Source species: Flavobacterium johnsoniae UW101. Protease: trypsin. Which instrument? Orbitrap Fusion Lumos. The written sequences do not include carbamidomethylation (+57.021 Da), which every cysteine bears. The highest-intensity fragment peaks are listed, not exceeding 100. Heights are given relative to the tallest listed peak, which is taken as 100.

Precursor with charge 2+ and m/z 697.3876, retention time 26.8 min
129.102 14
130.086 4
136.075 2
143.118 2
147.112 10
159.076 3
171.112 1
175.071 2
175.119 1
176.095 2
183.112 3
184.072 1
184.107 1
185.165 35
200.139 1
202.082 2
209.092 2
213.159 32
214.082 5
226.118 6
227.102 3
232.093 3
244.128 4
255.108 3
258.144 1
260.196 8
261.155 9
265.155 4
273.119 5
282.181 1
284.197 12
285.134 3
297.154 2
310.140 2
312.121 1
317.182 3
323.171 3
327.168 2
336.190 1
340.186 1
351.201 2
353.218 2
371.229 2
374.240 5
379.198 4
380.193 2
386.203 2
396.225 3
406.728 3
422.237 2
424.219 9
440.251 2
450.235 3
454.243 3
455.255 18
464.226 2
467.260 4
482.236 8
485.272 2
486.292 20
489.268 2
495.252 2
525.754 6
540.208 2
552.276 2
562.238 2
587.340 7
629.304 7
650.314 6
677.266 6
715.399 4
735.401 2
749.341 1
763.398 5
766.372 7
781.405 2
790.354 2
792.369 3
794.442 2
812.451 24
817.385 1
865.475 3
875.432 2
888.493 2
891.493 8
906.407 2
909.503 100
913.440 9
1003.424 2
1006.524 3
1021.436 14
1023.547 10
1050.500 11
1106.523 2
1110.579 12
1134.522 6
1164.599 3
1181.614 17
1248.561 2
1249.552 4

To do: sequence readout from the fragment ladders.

The precursor's neutral mass is 1392.761 Da, given m/z 697.3876 and charge 2+.

In the y series, reading runs from the C-terminus and begins at water plus a proton (19.018):
y1 147.112: +128.094 = K
y2 260.196: +113.084 = L/I
y4 486.292: +226.096 = maybe E + P; order not shown
y5 587.340: +101.048 = T
y6 715.399: +128.059 = Q
y7 812.451: +97.052 = P
y8 909.503: +97.052 = P
y9 1023.547: +114.044 = N
y10 1110.579: +87.032 = S
y11 1181.614: +71.035 = A
Going from the last y ion to the whole peptide (MH+): 212.15 = maybe L/I + V; order not shown

b ladder, starting at 1.007 for a proton, read from the N-terminus:
b2 213.159: +212.152 = maybe L/I + V; order not shown
b3 284.197: +71.038 = A
b4 371.229: +87.032 = S
b5 485.272: +114.043 = N

These singly charged ions give only part of the sequence: [gap 212.152]ASNPPQT[gap 226.096]LK. Mass does not tell L from I, so L stands for either.

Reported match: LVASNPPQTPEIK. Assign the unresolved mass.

- LV: calculated 212.152, observed 212.152
- PE: calculated 226.095, observed 226.096
Calculated mass 1392.761 Da; observed 1392.761 Da.

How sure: 99%
Interpreted peaks: y1-H2O = 129.102, y1-NH3 = 130.086, VA-CO internal = 143.118, y1 = 147.112, AS internal = 159.076, VA internal = 171.112, SN-H2O internal = 184.072, a2 = 185.165, SN internal = 202.082, PE-H2O internal = 209.092, b2 = 213.159, PQ internal = 226.118, PE internal = 227.102, ASN-H2O internal = 255.108, VAS internal = 258.144, y2 = 260.196, ASN internal = 273.119, b3 = 284.197, PPQ internal = 323.171, PQT internal = 327.168, PEI internal = 340.186, b4-H2O = 353.218, b4 = 371.229, y7^2 = 406.728, PPQT internal = 424.219, y8^2 = 455.255, b5-H2O = 467.260, b5 = 485.272, y4 = 486.292, y5 = 587.340, PPQTPE internal = 650.314, y6 = 715.399, y7-H2O = 794.442, y7 = 812.451, y8-H2O = 891.493, y8 = 909.503, y9-NH3 = 1006.524, y9 = 1023.547, y10 = 1110.579, y11-NH3 = 1164.599, y11 = 1181.614